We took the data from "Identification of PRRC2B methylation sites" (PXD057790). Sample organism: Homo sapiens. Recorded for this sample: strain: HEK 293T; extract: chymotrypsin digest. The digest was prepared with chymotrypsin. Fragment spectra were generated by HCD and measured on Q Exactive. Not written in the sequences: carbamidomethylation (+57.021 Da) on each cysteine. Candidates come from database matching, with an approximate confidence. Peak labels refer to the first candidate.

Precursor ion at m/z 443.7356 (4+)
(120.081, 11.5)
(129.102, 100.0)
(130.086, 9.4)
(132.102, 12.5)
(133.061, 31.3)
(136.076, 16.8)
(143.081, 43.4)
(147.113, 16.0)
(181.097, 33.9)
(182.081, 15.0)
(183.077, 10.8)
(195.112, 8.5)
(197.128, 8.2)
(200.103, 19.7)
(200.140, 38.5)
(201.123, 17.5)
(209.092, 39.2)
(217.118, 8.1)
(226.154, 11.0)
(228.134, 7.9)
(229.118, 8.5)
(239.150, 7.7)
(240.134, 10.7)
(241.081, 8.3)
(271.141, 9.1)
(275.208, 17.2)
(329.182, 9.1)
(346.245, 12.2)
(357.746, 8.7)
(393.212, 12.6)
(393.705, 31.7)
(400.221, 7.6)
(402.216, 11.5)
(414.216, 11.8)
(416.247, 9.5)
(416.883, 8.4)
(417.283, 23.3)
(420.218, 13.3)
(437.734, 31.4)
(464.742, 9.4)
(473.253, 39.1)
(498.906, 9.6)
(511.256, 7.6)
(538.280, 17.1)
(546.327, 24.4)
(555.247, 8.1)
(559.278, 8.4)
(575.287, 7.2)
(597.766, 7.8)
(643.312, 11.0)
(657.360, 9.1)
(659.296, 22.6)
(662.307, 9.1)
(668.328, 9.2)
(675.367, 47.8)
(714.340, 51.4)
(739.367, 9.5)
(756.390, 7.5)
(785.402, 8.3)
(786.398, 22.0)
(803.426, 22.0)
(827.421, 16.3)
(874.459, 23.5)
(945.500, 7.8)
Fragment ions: y1 at 147.113, y2 at 275.208, y3 at 346.245, y4 at 417.283, y5 at 546.327, y6 at 675.367, y7 at 803.426, y7 2+ at 402.216, y8 at 874.459, y8 2+ at 437.734, y9 at 945.500, y9 2+ at 473.253, b2 at 143.081, b3 at 271.141, b7 at 714.340, b8 at 827.421, b8 2+ at 414.216, y1-H2O at 129.102, y1-NH3 at 130.086, y6-H2O at 657.360, y6-H2O 2+ at 329.182, y7-NH3 at 786.398, y7-H2O 2+ at 393.212, y7-NH3 2+ at 393.705, y9-NH3 2+ at 464.742, b5-NH3 at 511.256, int AQ at 200.103, int AK at 200.140, int DL-CO at 201.123, int DL at 229.118, int EAAK at 400.221
Best match: AAQKEADLAAQEEAAKK
Probability correct: 99%
PTMs: none; Chemical formula: C74H126N22O28; Theoretical neutral mass: 1770.9112 Da; Precursor mass error: +1.2 ppm; Backbone bonds with an ion: 12 of 16; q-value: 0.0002; Source protein: Large ribosomal subunit protein uL11m (MRPL11, Q9Y3B7)